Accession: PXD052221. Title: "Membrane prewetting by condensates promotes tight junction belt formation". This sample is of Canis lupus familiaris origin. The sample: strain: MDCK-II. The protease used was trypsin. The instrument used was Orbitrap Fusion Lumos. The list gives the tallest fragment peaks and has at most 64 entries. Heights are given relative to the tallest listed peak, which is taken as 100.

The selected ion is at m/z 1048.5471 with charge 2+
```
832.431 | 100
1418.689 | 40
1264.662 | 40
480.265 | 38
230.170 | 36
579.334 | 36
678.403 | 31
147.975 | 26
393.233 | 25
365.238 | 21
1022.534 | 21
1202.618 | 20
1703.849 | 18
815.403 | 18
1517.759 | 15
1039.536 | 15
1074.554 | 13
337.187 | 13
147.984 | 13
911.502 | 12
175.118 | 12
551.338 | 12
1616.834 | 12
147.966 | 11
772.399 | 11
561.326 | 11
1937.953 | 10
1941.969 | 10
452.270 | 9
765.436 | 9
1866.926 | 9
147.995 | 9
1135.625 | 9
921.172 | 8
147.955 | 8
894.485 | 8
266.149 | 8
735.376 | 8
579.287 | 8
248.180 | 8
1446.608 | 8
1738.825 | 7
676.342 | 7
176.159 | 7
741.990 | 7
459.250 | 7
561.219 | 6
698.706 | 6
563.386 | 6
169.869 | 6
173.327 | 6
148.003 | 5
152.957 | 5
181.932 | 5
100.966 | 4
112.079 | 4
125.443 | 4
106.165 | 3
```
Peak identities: y1 (175.118), tag ion (230.170), internal PPA (266.149), internal PPAA (337.187), a1 (365.238), b1 (393.233), a2 (452.270), b2 (480.265), a3 (551.338), b3-H2O (561.326), b3 (579.334), b4 (678.403), y7 (735.376), b5 (765.436), y8-NH3 (815.403), y8 (832.431), b6 (894.485), b7 (1022.534), prec-H2O++ (1039.536), y10 (1074.554), b8 (1135.625), y11 (1202.618), b9 (1264.662), y13 (1418.689), y14 (1517.759), y15 (1616.834), y16 (1703.849)
ID: (tmt)-YSVVSEQLEPPAASAYR
Certainty: 0.99
Mods: a TMT 6/10/11-plex tag on the N-terminus
Monoisotopic mass: 2095.0789 Da
Precursor mass error: +0.4 ppm
Matched intensity: 71%
Residues whose order the peaks leave open: P11-Y16